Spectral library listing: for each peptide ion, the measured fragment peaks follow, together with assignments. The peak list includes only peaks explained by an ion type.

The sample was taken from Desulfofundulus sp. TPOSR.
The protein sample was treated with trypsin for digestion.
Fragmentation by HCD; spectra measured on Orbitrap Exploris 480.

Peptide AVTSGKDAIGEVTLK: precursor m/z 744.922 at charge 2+
(129.103;0.31) = y1-H2O
(130.087;0.11) = y1-NH3
(143.119;0.40) = a2
(147.114;0.30) = y1
(171.077;0.04) = TS-H2O internal
(171.114;0.41) = b2
(186.125;0.12) = GK internal
(189.088;0.04) = TS internal
(201.125;0.03) = VT internal
(254.152;0.04) = b3-H2O
(260.198;0.21) = y2
(272.161;0.18) = b3
(273.160;0.08) = SGK internal
(341.184;0.08) = b4-H2O
(361.247;0.27) = y3
(374.206;0.06) = TSGK internal
(398.206;0.05) = b5-H2O
(460.315;0.16) = y4
(515.269;0.07) = b11++
(537.316;0.09) = y10++
(544.311;0.05) = b6
(565.825;0.09) = y11++
(589.364;0.07) = y5
(606.320;0.09) = b13-H2O++
(609.343;0.31) = y12++
(615.326;0.13) = b13++
(641.327;0.04) = b7-H2O
(646.380;0.40) = y6
(650.861;0.07) = y13-H2O++
(659.334;0.13) = b7
(659.868;1.00) = y13++
(709.398;0.11) = y14++
(730.378;0.12) = b8
(735.919;0.25) = p-H2O++
(759.470;0.12) = y7
(815.462;0.03) = a9
(830.501;0.21) = y8
(843.459;0.21) = b9
(945.529;0.47) = y9
(1029.527;0.22) = b11
(1128.602;0.13) = b12
(1130.649;0.29) = y11
(1217.679;0.27) = y12
(1229.648;0.11) = b13
(1318.732;0.33) = y13
(1342.728;0.07) = b14
Confidence: almost certain